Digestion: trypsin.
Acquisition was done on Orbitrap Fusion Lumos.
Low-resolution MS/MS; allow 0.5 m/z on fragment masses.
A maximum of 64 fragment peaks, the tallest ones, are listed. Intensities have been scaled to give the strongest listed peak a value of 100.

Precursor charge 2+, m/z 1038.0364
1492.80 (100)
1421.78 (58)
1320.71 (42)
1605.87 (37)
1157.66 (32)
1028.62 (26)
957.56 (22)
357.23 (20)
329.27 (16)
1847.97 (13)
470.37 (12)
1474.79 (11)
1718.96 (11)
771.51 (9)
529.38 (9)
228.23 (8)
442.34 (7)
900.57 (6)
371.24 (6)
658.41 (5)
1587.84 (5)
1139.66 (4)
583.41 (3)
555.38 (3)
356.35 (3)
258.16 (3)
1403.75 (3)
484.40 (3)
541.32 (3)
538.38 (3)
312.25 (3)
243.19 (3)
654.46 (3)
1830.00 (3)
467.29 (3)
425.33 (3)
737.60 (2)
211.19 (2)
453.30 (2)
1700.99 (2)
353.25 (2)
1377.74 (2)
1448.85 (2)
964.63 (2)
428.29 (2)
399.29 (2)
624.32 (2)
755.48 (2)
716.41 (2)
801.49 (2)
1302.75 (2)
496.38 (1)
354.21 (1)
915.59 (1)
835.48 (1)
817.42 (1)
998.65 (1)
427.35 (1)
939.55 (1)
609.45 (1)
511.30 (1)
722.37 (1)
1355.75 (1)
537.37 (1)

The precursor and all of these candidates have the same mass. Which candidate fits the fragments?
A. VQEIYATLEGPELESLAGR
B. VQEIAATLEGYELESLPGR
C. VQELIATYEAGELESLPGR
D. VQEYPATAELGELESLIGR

C, namely VQELIATYEAGELESLPGR. Matched b and y ions per candidate: 9 for A, 13 for B, 21 for C and 4 for D.

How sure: secure
Peak labels: 211.19: b2-NH3 | 228.23: b2 | 312.25: y3-NH3 | 329.27: y3 or a3 | 357.23: b3 | 425.33: y4-NH3 | 453.30: b4-NH3 | 470.37: b4 | 529.38: y5 | 555.38: a5 | 583.41: b5 | 654.46: b6 | 658.41: y6 | 737.60: b7-H2O | 755.48: b7 | 771.51: y7 | 939.55: y9-H2O | 957.56: y9 | 1028.62: y10 | 1139.66: y11-H2O | 1157.66: y11 | 1302.75: y12-H2O | 1320.71: y12 | 1403.75: y13-H2O | 1421.78: y13 | 1474.79: y14-H2O | 1492.80: y14 | 1587.84: y15-H2O | 1605.87: y15 | 1700.99: y16-H2O | 1718.96: y16 | 1830.00: y17-H2O | 1847.97: y17